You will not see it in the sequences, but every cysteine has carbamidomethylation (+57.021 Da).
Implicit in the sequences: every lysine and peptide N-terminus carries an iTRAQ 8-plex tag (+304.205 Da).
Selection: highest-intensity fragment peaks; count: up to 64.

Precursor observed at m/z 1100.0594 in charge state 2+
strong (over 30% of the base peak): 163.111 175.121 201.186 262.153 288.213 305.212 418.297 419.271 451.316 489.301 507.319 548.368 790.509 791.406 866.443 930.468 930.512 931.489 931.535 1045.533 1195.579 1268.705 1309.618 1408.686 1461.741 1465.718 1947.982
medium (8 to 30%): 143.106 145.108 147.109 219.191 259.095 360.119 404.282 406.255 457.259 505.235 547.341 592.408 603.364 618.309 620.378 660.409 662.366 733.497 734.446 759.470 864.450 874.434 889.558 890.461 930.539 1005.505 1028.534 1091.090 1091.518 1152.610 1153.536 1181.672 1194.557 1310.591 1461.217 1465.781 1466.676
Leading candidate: LEDEVDFLTAQSEQDR
How sure: very likely
Alternative assignments: none
Formula: C86[13C]7H147N24[15N]O36; Theoretical neutral mass: 2198.0646 Da; Precursor mass error: +18.0 ppm; Bonds covered: 7 of 15; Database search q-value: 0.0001; Precursor neutral mass: 2198.104 Da; Stretches of unproven order: F7-D15
Matched peaks: 175.121 -> y1, 1309.618 -> y11, 418.297 -> b1, 1408.686 -> y12, 791.406 -> b4, 305.212 -> tag ion, 662.366 -> b3, 1194.557 -> y10, 547.341 -> b2, 1091.518 -> prec-NH3^2, 1005.505 -> b6, 890.461 -> b5

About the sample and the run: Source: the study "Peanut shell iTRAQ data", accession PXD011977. The specimen is from Arachis hypogaea. Conditions of this sample: run type: fraction series; material: shell; extract: high-pH reversed-phase peptide fraction; itraq channels: mixed treatment conditions. The proteins had been digested by trypsin. Instrument used: TripleTOF 5600.